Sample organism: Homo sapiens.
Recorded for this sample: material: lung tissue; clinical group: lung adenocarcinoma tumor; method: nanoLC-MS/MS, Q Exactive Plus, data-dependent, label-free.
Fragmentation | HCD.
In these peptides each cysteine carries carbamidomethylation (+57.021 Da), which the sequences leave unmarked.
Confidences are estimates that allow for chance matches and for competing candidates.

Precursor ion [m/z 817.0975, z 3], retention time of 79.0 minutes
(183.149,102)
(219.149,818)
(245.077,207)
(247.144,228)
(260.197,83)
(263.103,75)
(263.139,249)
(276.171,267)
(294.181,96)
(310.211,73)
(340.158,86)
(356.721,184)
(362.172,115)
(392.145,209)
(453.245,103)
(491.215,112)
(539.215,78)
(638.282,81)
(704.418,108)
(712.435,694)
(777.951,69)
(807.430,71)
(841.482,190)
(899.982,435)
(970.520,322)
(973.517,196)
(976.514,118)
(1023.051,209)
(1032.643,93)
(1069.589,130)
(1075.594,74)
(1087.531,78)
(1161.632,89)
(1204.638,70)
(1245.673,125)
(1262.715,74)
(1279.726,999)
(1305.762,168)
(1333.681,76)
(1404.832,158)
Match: [Acetyl]-YAKVFDEFKPLVEEPQNLIK (90%)
Mods: acetylation on the N-terminus
Molecular formula: C116H177N25O33
Monoisotopic mass: 2448.2941 Da
Error: -9.5 ppm
Matched intensity: 77%
Backbone bonds with an ion: 11 of 19
Species: Homo sapiens
Observed mass: 2448.271 Da
Order not shown by the fragments: Y1-K3, D6-E7, P10-L11, P15-L18, I19-K20
Labelled peaks: 219.149 = VF-28 internal | 245.077 = DE internal | 247.144 = VF internal | 260.197 = y2 | 263.103 = FD internal | 276.171 = FK internal | 310.211 = PLV internal | 356.721 = y6^2+ | 362.172 = VFD internal | 392.145 = FDE internal | 453.245 = PQNL internal | 491.215 = VFDE internal | 539.215 = FDEF internal | 704.418 = y12^2+ | 712.435 = y6 | 777.951 = y13^2+ | 841.482 = y7 | 899.982 = y15^2+ | 970.520 = y8 | 973.517 = y16^2+ | 1023.051 = y17^2+ | 1069.589 = y9 | 1279.726 = y11